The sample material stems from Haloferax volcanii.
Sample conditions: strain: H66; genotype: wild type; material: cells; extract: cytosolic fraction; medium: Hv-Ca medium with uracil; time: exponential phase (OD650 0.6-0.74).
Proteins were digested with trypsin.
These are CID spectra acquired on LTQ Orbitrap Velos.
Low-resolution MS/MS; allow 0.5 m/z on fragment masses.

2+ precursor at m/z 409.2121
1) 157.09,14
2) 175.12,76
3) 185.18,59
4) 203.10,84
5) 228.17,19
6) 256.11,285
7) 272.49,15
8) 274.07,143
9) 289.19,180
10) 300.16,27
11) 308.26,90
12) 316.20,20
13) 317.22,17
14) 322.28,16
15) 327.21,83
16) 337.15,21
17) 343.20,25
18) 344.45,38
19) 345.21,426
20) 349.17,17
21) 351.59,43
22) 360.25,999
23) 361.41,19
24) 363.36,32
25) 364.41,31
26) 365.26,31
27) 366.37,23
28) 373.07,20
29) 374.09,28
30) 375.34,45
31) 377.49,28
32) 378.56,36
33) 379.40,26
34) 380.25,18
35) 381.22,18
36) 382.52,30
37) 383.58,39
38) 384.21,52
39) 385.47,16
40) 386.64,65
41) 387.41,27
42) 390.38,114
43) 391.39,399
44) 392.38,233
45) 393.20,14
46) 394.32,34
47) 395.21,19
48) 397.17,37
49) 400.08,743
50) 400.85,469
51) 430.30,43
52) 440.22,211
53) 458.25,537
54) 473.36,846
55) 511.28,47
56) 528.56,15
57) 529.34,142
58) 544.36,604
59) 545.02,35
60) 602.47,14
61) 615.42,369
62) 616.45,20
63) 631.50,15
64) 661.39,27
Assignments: y(2) 289.19; y(3) 360.25; y(4) 473.36; y(5) 544.36; y(6) 615.42; y(6)++ 308.26; b(2) 203.10; b(3) 274.07; b(4) 345.21; b(5) 458.25; b(6) 529.34; b(2)-H2O 185.18; b(3)-H2O 256.11; b(4)-H2O 327.21; b(5)-H2O 440.22; b(6)-H2O 511.28; a(5) 430.30; parent-H2O++ 400.08; y(3) 13C 361.41; y(6) 13C 616.45
Candidate: DSAALANR - 0.99
Modifications: none; Precursor mass error: +0.8 ppm; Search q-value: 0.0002; Residues whose order the peaks leave open: D1-S2, N7-R8